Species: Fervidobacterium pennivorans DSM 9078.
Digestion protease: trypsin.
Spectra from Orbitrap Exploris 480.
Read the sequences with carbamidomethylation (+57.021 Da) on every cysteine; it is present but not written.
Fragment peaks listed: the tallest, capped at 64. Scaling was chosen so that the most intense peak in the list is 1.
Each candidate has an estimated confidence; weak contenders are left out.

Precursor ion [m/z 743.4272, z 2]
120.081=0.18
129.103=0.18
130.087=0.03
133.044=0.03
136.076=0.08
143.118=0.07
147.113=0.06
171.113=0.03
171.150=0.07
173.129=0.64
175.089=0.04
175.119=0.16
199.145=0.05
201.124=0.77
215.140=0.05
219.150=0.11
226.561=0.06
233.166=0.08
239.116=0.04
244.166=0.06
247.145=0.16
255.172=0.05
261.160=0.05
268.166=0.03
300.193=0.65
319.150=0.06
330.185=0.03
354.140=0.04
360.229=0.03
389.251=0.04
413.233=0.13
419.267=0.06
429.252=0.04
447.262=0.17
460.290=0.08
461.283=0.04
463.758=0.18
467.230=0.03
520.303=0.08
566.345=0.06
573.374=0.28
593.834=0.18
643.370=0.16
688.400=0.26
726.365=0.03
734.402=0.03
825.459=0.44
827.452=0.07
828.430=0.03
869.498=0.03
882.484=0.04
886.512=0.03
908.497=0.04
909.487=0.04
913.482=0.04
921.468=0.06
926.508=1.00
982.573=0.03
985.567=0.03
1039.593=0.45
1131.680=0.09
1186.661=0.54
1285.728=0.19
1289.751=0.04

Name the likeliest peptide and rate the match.
  SIVFITHDIATIR: 0.99

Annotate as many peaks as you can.
120.081 immonium F
173.129 a2
175.119 y1
201.124 b2
215.140 internal-IT
219.150 internal-VF-CO
233.166 internal-FI-CO
239.116 internal-TH
247.145 internal-VF
261.160 internal-FI
300.193 b3
354.140 internal-THD
360.229 internal-IVF
389.251 y3
413.233 y7++
419.267 a4
429.252 b4-H2O
447.262 b4
460.290 y4
463.758 y8++
467.230 internal-ITHD
520.303 y9++
573.374 y5
593.834 y10++
643.370 y11++
688.400 y6
825.459 y7
908.497 y8-H2O
909.487 y8-NH3
913.482 b8
926.508 y8
1039.593 y9
1186.661 y10
1285.728 y11

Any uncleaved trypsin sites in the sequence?
The peptide contains none.

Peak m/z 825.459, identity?
m/z 825.459, ion y7, the last 7 residues (HDIATIR), charge 1+.

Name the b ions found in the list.
b2, b3, b4 and b8.

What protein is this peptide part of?
Oligopeptide/dipeptide ABC transporter, ATP-binding protein (Ferpe_0406, H9UAK3), residues 211 to 223.